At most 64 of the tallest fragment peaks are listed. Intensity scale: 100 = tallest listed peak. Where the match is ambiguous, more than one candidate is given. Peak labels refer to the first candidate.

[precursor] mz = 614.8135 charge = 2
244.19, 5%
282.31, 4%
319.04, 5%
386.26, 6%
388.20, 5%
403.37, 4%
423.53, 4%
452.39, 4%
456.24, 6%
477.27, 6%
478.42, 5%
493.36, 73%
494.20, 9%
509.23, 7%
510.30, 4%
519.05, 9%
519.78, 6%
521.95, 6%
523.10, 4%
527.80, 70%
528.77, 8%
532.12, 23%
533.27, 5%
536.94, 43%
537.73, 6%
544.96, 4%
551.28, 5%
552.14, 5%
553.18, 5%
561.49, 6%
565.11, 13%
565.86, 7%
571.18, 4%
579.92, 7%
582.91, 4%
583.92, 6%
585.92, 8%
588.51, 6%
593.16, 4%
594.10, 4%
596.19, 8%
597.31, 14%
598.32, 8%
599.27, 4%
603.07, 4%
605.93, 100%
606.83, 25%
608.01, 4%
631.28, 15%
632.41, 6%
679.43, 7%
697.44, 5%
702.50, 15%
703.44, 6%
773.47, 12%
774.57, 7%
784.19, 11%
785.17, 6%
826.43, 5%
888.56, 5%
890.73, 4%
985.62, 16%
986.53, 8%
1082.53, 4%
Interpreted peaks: 403.37 -> y3 +QQK; 532.12 -> y4 +E; 631.28 -> y5 +V; 702.50 -> y6 +A; 773.47 -> y7 +A; 888.56 -> y8 +D; 985.62 -> y9 +P; 493.36 -> y9++; 536.94 -> y10++ +S; 244.19 -> b3 +VGS; 456.24 -> b5 +PD; 697.44 -> b8 +AAV; 826.43 -> b9 +E; 1082.53 -> b11 +QQ; 386.26 -> y3-NH3; 527.80 -> y10-H2O++; 509.23 -> b6-H2O; 679.43 -> b8-H2O; 605.93 -> p-H2O++; 533.27 -> y4 isotope; 632.41 -> y5 isotope; 703.44 -> y6 isotope; 774.57 -> y7 isotope; 986.53 -> y9 isotope
Ranked matches:
1) VGSPDAAVEQQK [99%]
Formula: C51H85N15O20 | Precursor error: +2.4 ppm | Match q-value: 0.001 | Organism: Leishmania infantum | Measured neutral mass: 1227.612 Da | Order not fixed by the main ion series: V1-G2

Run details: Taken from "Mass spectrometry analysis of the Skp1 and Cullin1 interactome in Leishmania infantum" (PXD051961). Species of origin: Leishmania infantum. Promastigote NP-40 lysates (20 mg protein) immunoprecipitated with anti-myc beads, on-bead trypsin digestion, C18 StageTip desalting; EASY-nLC PicoFrit C18 65 min gradient, Orbitrap Velos DDA top20 CID; Proteome Discoverer/Sequest. Sample details: material: promastigote cells; genotype: 3xmyc-mCherry::CUL1 tagged; treatment: anti-myc pull-down, bait CUL1; extract: anti-myc immunoprecipitate, on-bead tryptic digest. The enzyme used for digestion was trypsin. Instrument = LTQ Orbitrap Velos; fragmentation = CID. Low-resolution MS/MS; allow 0.5 m/z on fragment masses.